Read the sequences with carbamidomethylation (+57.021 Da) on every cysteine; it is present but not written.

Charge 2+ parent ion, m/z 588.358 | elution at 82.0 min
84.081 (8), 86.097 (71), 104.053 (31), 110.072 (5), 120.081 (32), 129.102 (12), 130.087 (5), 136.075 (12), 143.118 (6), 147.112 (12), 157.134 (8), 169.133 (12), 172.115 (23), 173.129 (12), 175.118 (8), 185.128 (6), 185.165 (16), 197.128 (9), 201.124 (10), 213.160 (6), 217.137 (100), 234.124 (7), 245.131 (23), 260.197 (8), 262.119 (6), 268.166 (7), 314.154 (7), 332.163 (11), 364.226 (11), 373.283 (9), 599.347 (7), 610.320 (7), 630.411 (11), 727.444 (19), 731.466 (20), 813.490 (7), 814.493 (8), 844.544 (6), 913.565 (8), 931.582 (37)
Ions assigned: imm. K-NH3 (84.081), imm. L/I (86.097), imm. M (104.053), y1-H2O (129.102), y1-NH3 (130.087), y1 (147.112), int LS-CO (173.129), int LS (201.124), a2 (217.137), b2 (245.131), y2 (260.197), b3-H2O (314.154), b3 (332.163), y3 (373.283), y6 (630.411), y7 (731.466), y8 (844.544), y9-H2O (913.565), y9 (931.582)
Sequence: MLSLTSGILIK 99%
Formula: C53H98N12O15S
Calculated mass: 1174.6995 Da
Cleavages seen: 7 of 10

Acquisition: The protein sample was treated with trypsin for digestion. MS instrument: Q Exactive HF-X | fragmentation: HCD.